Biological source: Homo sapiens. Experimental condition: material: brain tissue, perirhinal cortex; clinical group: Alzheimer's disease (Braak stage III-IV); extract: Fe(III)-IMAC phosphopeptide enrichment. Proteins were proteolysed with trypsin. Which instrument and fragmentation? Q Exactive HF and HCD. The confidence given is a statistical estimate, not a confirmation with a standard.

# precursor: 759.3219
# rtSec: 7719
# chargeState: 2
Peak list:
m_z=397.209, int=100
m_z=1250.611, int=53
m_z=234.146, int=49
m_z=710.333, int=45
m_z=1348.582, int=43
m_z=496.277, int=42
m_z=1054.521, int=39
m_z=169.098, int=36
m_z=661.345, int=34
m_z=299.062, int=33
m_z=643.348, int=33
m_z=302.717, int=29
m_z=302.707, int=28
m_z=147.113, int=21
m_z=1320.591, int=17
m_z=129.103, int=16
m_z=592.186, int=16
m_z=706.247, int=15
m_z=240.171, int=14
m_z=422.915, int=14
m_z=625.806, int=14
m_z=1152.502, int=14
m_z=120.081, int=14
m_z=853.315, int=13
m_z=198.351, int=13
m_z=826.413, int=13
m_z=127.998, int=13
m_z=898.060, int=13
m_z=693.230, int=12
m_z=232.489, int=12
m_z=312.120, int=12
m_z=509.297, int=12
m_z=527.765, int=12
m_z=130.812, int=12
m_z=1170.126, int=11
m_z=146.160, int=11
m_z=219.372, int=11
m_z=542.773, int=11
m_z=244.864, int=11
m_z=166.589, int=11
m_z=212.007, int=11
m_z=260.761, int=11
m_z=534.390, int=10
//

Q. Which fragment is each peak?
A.
- 120.081: imm F
- 129.103: y1-H2O
- 147.113: y1
- 169.098: b2-H3PO4
- 234.146: y2
- 397.209: y3
- 496.277: y4
- 527.765: y9-H3PO4^2
- 643.348: y5
- 710.333: prec-H3PO4^2
- 1054.521: y9-H3PO4
- 1152.502: y9
- 1320.591: y11-H3PO4

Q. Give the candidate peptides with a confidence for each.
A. VS[Phospho]VDS[Phospho]NLFVYSK
Estimated confidence: very strong
Alternatives: none in contention